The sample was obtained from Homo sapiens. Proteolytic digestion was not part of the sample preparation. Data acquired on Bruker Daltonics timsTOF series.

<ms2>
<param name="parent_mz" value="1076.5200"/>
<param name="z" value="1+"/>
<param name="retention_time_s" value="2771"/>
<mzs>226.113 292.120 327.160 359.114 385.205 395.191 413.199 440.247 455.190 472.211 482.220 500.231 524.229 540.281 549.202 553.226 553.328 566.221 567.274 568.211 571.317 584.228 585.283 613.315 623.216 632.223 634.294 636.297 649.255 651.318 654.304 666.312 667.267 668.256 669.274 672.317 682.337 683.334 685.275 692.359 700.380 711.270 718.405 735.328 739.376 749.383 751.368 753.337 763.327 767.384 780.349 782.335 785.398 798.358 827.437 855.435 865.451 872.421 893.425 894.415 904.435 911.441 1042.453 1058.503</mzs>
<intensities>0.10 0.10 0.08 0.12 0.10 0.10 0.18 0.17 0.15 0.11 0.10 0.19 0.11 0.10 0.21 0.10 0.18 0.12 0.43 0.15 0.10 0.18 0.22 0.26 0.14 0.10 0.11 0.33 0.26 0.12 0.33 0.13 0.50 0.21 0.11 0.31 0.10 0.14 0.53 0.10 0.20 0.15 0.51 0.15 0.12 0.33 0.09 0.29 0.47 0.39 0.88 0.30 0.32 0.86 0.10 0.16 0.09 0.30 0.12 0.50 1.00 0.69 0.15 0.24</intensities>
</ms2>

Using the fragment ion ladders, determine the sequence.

The 1+ precursor at m/z 1076.5200 corresponds to a neutral mass of 1075.513 Da.

y ladder, starting at 19.018 for water plus a proton, read from the C-terminus:
y2 292.120: +273.102 = a gap (could be S + W, in either order)
y? 692.359: +400.239 = residues left unassigned
y? 904.435: +212.076 = a gap (could be D + P, in either order)
MH+ minus the last y ion: 172.09 = a gap (could be A + T, in either order)

Reading the b ions from the N-terminus, with a proton (1.007) as the start:
b? 472.211: +471.204 = residues left unassigned
b? 585.283: +113.072 = L/I
b? 672.317: +87.034 = S
b? 785.398: +113.081 = L/I
b? 872.421: +87.023 = S
From the last b ion up to MH+ less water: 186.09 = W

The complement of y 692.359 lies 87.04 from b 472.211: S

These singly charged ions give only part of the sequence: <gap 172.09><gap 212.076>SLSLSW. I and L are not distinguished.

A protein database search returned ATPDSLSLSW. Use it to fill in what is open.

- AT: calculated 172.085, observed 172.09
- PD: calculated 212.080, observed 212.076
Whole peptide: calculated 1075.519 Da, measured 1075.513.

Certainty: very strong, 98%
Marked peaks:
292.120  y2
692.359  y6
904.435  y8
472.211  b5
585.283  b6
672.317  b7
785.398  b8
872.421  b9
567.274  b6-H2O
654.304  b7-H2O
767.384  b8-H2O
1058.503  parent-H2O
413.199  internal-PDSL
500.231  internal-PDSLS
613.315  internal-PDSLSL
Apparently also in the isolation window: EDNPQTLLF (1+, m/z 1076.52): b3 359.114, b5 584.228, b6 685.275, y6 718.405, b7 798.358, b8 911.441